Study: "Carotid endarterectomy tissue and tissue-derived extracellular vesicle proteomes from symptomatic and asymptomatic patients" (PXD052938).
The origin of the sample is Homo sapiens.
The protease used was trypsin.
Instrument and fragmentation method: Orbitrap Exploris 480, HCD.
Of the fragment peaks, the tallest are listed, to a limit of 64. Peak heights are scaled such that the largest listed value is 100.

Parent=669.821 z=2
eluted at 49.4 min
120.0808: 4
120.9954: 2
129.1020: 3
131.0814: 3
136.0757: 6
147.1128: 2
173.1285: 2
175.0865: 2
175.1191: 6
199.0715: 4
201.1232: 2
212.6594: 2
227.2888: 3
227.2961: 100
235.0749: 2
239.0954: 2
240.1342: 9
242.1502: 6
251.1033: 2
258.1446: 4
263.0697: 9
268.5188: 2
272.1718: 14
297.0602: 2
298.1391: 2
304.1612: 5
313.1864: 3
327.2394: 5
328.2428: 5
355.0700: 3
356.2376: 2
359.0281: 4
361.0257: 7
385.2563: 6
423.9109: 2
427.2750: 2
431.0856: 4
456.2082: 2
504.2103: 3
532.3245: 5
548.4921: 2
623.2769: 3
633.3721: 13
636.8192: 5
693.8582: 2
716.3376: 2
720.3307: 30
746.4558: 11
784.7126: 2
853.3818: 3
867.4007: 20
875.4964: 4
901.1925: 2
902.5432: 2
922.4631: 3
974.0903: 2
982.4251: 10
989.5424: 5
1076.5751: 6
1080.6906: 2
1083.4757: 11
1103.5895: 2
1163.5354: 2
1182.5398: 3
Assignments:
| m/z | ion |
|---|---|
| 175.1191 | y1 +R |
| 272.1718 | y2 +P |
| 385.2563 | y3 +I |
| 532.3245 | y4 +F |
| 633.3721 | y5 +T |
| 746.4558 | y6 +L |
| 875.4964 | y7 +E |
| 989.5424 | y8 +N |
| 1076.5751 | y9 +S |
| 263.0697 | b2 +M[+15.9949]D |
| 199.0715 | b2-CH4SO |
| 235.0749 | a2 |
| 120.0808 | F immonium |
Potential peptides:
1. M[+15.9949]DSNELTFIPR, probability 99%
Modifications: oxidation on M1 | Formula: C57H91N15O20S | Share of listed intensity explained: 23% | Protein match: Immunoglobulin superfamily containing leucine-rich repeat protein (ISLR, O14498) | Position in protein: 129-139 | Order not fixed by the main ion series: M1-D2
Likely interfering peptide: GTVTDFPGFDER (2+), giving b3 258.1446, y2 304.1612, y5 623.2769, y6 720.3307, y7 867.4007, y8 982.4251, y9 1083.4757, y10 1182.5398